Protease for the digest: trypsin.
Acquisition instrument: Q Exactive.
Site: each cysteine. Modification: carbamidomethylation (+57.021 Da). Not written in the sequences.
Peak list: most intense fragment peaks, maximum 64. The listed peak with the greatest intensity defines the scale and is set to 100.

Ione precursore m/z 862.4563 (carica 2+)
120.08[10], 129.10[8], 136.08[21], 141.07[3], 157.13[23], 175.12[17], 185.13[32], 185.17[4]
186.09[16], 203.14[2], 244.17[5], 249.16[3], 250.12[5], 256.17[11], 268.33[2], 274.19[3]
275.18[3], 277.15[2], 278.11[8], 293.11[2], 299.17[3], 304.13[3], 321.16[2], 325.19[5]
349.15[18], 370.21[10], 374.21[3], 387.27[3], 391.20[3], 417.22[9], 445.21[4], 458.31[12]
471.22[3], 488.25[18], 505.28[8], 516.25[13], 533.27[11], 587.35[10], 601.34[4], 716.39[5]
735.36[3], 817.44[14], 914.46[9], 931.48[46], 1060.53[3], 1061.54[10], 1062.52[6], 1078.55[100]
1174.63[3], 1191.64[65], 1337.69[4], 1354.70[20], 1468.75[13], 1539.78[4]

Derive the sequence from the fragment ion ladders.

The precursor's neutral mass is 1722.898 Da, given m/z 862.4563 and charge 2+.

From the C-terminus, the y series, with water plus one proton (19.018) as its origin:
y1 175.12: +156.10 = R
y2 274.19: +99.07 = V
y3 387.27: +113.08 = L/I
y4 458.31: +71.04 = A
y5 587.35: +129.04 = E
y6 716.39: +129.04 = E
y7 817.44: +101.05 = T
y8 931.48: +114.04 = N
y9 1078.55: +147.07 = F
y10 1191.64: +113.09 = L/I
y11 1354.70: +163.06 = Y
y12 1468.75: +114.05 = N
y13 1539.78: +71.03 = A
The whole peptide (MH+) lies 184.13 above the last y ion, matching tentatively A + L/I, order unknown

b series, N-terminal residue first, counted from a proton (1.007):
b2 185.13: +184.12 = tentatively A + L/I, order unknown
b3 256.17: +71.04 = A
b4 370.21: +114.04 = N
b5 533.27: +163.06 = Y

The steps fix {184.12}ANYLFNTEEALVR, where a mass stands for residues that they leave open. Leu and Ile weigh the same, so both are written L.

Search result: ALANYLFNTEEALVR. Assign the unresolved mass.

The gap of 184.12 is AL, calculated 184.121.
Calculated mass 1722.894 Da; observed 1722.898 Da.

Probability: 99%
Marked peaks:
- 120.08: immonium F
- 136.08: immonium Y
- 157.13: a2
- 175.12: y1
- 185.13: b2
- 186.09: int AN
- 249.16: int YL-CO
- 250.12: int NY-CO
- 256.17: b3
- 274.19: y2
- 277.15: int YL
- 278.11: int NY
- 299.17: int LAN
- 349.15: int ANY
- 370.21: b4
- 387.27: y3
- 391.20: int NYL
- 458.31: y4
- 505.28: a5
- 516.25: b5-NH3
- 533.27: b5
- 587.35: y5
- 716.39: y6
- 817.44: y7
- 914.46: y8-NH3
- 931.48: y8
- 1078.55: y9
- 1191.64: y10
- 1354.70: y11
- 1468.75: y12
- 1539.78: y13